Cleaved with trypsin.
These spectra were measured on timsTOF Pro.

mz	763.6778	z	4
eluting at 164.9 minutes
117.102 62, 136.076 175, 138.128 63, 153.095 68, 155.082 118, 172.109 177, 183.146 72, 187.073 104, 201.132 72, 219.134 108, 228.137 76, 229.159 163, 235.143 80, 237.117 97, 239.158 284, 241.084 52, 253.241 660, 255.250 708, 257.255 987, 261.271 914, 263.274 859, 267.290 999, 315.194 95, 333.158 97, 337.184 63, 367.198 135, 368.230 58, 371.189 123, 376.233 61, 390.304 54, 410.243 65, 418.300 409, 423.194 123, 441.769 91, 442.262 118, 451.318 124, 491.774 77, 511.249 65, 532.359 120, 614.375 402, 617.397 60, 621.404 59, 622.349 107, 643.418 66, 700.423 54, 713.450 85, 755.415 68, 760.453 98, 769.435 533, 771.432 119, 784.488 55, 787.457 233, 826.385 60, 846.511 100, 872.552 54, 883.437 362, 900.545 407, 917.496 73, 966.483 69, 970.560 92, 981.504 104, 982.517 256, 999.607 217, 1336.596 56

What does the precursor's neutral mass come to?
3050.682 Da, which is the difference m/z − 1.00728 multiplied by 4.

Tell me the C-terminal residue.
Lysine, written K.

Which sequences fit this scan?
1) (tmtpro)-LPQGSLVPYLPNAVEQAGEAVYK(tmtpro) [0.99]

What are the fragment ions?
418.300 b1+; 900.545 b6+; 614.375 y2+; 787.457 b5+; 999.607 b7+; 136.076 Imm-Y; 451.318 y1+; 970.560 y6+; 713.450 y3+; 643.418 b3+; 784.488 y4+; 872.552 a6+; 700.423 b4+; 390.304 a1+

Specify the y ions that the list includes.
y1, y2, y3, y4 and y6.

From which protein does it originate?
FAD synthase (A0A8C2MX04), residues 249 to 271; the same sequence is also encoded elsewhere (other genes: 1).